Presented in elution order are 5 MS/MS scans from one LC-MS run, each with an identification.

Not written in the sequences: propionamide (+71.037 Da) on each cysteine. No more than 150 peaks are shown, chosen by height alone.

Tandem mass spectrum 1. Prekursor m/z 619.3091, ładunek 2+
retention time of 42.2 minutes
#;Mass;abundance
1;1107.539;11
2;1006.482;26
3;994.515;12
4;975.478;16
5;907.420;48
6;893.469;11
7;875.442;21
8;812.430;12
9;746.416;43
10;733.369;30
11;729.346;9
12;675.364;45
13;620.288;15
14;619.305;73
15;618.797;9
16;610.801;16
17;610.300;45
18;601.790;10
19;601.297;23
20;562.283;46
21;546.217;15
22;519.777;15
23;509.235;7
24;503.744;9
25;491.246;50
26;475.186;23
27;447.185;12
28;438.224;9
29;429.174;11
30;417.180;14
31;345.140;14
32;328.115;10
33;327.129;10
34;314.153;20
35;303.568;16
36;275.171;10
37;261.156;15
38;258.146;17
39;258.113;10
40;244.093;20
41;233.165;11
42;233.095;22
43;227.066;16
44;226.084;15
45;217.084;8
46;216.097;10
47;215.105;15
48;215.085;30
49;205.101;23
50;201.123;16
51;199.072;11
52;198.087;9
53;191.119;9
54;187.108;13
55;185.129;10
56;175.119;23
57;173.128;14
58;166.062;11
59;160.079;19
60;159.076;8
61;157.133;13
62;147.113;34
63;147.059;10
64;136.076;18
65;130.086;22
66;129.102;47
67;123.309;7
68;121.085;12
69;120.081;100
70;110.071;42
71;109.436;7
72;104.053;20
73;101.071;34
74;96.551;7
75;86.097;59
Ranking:
1) QDTFALASQ(+0.98)QK | 90%
2) QDTFALASQQ(+0.98)K | 5%
Mods: deamidation on Q9
Error: +4.0 ppm
Order not fixed by the main ion series: Q1-D2, F4-A5, S8-Q9
Peak assignments under the best match: imm L/I (86.097), a1 (101.071), imm F (120.081), imm F isotope (121.085), y1-H2O (129.102), y1-NH3 (130.086), y1 (147.113), int AL-CO (157.133), int AS (159.076), int AL (185.129), a2 (216.097), b2-H2O (226.084), b2-NH3 (227.066), b2 (244.093), y2-NH3 (258.146), y2 (275.171), b3-H2O (327.129), b3-NH3 (328.115), b3 (345.140), b4-NH3 (475.186), y4 (491.246), b5-NH3 (546.217), y5 (562.283), prec-H2O++ (610.300), prec-H2O++ isotope (610.801), prec++ (619.305), y6 (675.364), y8 (893.469), y9 (994.515)

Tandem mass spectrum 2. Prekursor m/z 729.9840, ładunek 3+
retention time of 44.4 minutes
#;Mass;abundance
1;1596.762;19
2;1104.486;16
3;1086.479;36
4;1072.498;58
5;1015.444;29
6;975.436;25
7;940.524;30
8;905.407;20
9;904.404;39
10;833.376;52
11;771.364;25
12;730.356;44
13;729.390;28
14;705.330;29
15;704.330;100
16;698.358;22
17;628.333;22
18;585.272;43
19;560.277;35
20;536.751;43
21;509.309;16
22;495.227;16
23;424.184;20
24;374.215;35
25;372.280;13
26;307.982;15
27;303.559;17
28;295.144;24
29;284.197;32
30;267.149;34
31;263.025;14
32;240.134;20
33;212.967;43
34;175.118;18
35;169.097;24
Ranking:
1) FFEAAGGCSSSPAAEGSADAQR isolated at M+1 | 99%
Mods: only the fixed ones
Order not fixed by the main ion series: A5-S11, G16-S17, A18-D19, A20-Q21
Peak assignments: int PA (169.097), y1 (175.118), int PAA (240.134), a2 (267.149), b2 (295.144), y3 (374.215), b3 (424.184), b4 (495.227), y11++ (536.751), y5 (560.277), y7 (704.330), y7 isotope (705.330), y8 (833.376), y9 (904.404), y9 isotope (905.407), y10 (975.436), y11 (1072.498)

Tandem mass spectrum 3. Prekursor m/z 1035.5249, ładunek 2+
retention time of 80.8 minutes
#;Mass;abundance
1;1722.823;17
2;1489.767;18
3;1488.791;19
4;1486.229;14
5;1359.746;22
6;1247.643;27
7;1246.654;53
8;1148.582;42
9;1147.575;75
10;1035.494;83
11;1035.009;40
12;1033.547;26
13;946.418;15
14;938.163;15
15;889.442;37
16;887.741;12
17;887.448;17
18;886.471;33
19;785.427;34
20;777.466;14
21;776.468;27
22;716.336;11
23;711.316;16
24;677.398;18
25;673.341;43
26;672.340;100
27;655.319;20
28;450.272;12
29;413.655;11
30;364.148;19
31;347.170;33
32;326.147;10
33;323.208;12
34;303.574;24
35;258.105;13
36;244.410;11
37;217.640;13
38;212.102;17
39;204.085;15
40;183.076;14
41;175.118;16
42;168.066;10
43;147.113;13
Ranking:
1) FAQYAEIVNFTLPNGTQR isolated at M+1 | 99%
Mods: none
Order not fixed by the main ion series: F1-Q3, Y4-A5, P13-Q17
Peak assignments: y1 (175.118), int PN (212.102), b3 (347.170), int YAE (364.148), y6-NH3 (655.319), y6 (672.340), y6 isotope (673.341), y7 (785.427), y8 (886.471), y9 (1033.547), y10 (1147.575), y10 isotope (1148.582), y11 (1246.654), y12 (1359.746), y13 (1488.791)

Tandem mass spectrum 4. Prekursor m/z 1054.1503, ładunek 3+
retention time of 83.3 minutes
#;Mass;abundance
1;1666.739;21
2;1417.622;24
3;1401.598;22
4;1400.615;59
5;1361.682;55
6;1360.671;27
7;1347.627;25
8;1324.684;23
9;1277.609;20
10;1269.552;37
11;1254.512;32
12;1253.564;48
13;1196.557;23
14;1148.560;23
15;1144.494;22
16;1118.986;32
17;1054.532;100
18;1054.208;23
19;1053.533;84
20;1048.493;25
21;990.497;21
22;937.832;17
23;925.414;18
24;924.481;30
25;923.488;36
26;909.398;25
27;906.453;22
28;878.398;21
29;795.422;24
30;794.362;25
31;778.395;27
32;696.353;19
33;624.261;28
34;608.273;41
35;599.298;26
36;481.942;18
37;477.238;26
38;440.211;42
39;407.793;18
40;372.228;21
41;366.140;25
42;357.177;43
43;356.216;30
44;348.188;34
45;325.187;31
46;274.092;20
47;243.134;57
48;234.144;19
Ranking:
1) ELLENPVQPINDM(+15.99)SYFGCLDSVMENSK isolated at M+1 | 90%
2) ELLENPVQP(+15.99)INDMSYFGCLDSVMENSK isolated at M+1 | 10%
Mods: oxidation on M13
Order not fixed by the main ion series: E1-L2, E4-N5, P9-Y15, G17-L19, S21-V22, S26-K27
Peak assignments under the best match: y2 (234.144), b2 (243.134), int PVQ (325.187), y3 (348.188), b3 (356.216), int LEN (357.177), int ENPV (440.211), y4 (477.238), b5 (599.298), y5 (608.273), b6 (696.353), b7-NH3 (778.395), y7 (794.362), b7 (795.422), b8-NH3 (906.453), y8 (909.398), b8 (923.488), y19++ (1118.986), y11 (1253.564), y12 (1400.615)

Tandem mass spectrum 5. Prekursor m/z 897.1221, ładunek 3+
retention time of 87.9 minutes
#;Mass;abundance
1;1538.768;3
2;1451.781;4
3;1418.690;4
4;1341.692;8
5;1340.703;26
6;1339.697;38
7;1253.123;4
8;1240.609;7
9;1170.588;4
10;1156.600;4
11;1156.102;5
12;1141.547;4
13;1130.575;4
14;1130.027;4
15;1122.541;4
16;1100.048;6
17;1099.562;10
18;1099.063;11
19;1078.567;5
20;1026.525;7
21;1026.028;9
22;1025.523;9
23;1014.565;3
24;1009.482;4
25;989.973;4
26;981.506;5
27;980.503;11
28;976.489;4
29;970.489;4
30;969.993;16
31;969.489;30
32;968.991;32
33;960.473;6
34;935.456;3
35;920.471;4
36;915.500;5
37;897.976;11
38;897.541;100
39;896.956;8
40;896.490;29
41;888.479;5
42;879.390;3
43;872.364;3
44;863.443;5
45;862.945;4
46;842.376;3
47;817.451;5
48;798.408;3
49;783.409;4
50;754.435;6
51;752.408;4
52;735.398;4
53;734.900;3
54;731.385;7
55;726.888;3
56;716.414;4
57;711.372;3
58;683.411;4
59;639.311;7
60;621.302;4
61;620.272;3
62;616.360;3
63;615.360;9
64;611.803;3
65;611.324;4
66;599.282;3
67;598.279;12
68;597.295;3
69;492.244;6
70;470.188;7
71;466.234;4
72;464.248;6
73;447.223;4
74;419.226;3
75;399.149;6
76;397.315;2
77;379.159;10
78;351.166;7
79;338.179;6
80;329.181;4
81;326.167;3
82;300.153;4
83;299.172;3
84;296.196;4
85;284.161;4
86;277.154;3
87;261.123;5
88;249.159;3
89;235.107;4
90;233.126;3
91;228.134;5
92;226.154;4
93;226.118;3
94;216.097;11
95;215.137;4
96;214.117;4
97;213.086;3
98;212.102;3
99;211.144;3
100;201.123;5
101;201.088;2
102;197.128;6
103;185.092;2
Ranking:
1) SGAYLFLPDGEAKPYVYTTPPFVR isolated at M+1 | 90%
Mods: none
Order not fixed by the main ion series: S1-A3, G10-K13, P14-V16, P20-R24
Peak assignments: b3 (216.097), int TTP (300.153), int LPD (326.167), int EAK (329.181), a4 (351.166), b4 (379.159), int PDGE (399.149), a5 (464.248), int PDGEA (470.188), b5 (492.244), int PDGEAK (598.279), int PDGEAK isotope (599.282), y5 (615.360), y5 isotope (616.360), b6-H2O (621.302), b6 (639.311), y6 (716.414), y7 (817.451), y15++ (862.945), y15++ isotope (863.443), y16++ (920.471), y17-NH3++ (960.473), y17++ (968.991), y17++ isotope (969.489), y17++ 2nd isotope (969.993), y17++ 3rd isotope (970.489), y8 (980.503), y8 isotope (981.506), y18++ (1025.523), y18++ isotope (1026.028), y18++ 2nd isotope (1026.525), y19++ (1099.063), y19++ isotope (1099.562), y11 (1339.697), y11 isotope (1340.703)

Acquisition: Source organism: Bos taurus. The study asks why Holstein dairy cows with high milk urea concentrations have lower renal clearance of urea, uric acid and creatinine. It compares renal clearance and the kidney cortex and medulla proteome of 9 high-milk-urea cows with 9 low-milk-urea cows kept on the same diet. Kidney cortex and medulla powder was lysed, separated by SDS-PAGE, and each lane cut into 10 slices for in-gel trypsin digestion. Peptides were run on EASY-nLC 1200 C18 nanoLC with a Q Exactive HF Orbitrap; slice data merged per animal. Sample details: strain: German Holstein; material: kidney cortex and medulla; medium: total mixed ration, 15% crude protein. Enzymatic digestion was performed using trypsin. The instrument used was Q Exactive HF.